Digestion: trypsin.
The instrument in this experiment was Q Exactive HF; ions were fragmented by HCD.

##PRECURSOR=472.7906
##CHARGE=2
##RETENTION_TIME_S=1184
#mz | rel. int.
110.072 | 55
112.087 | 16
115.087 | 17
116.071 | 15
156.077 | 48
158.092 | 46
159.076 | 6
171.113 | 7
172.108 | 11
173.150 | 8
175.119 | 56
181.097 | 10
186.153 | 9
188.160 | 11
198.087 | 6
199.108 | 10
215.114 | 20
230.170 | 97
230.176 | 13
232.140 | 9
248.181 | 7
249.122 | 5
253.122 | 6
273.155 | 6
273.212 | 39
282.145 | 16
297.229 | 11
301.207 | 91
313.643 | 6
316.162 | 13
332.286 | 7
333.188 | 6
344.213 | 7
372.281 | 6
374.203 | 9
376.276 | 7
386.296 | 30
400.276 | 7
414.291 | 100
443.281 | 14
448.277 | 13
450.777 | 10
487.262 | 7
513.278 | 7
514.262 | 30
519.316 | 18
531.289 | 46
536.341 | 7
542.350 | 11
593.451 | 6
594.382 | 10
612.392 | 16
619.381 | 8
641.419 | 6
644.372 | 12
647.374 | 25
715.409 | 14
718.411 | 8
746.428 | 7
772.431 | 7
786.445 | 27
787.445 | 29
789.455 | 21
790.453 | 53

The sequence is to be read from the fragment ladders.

In neutral form, the 2+ precursor at m/z 472.7906 has a mass of 943.567 Da.

y ladder (C-terminus first), start = water + proton (19.018):
y1 175.119: +156.101 = R
y2 232.140: +57.021 = G
y3 333.188: +101.048 = T
y5 531.289: +198.101 = tentatively P + T, order unknown
y6 644.372: +113.083 = L/I
Subtracting the last y ion from MH+: 300.20 = A with the terminal +229.16

Reading from the N-terminal end, the b series starts at a proton (1.007):
b1 301.207: +300.200 = A with the terminal +229.16
b2 414.291: +113.084 = L/I
b4 612.392: +198.101 = tentatively P + T, order unknown
How far from the last b ion to MH+ minus water? 314.17 = a gap, not read here

So far the sequence reads [+229.1629]-AL[198.101 Da]TGR, with masses in place of the unread parts. I and L are not distinguished.

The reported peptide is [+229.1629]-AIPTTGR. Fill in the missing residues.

Gap 198.101 -> PT (198.100)
Total: 943.565 Da calculated, 943.567 Da from the precursor.

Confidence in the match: high
Interpreted peaks: 175.119 [y_1], 232.140 [y_2], 333.188 [y_3], 531.289 [y_5], 644.372 [y_6], 301.207 [b_1], 414.291 [b_2], 612.392 [b_4], 158.092 [y_1-NH3], 215.114 [y_2-NH3], 316.162 [y_3-NH3], 513.278 [y_5-H2O], 514.262 [y_5-NH3], 594.382 [b_4-H2O], 273.212 [a_1], 386.296 [a_2], 159.076 [internal TG], 171.113 [internal PT-CO], 181.097 [internal PT-H2O], 199.108 [internal PT], 112.087 [imm. R-NH3], 230.170 [tag ion]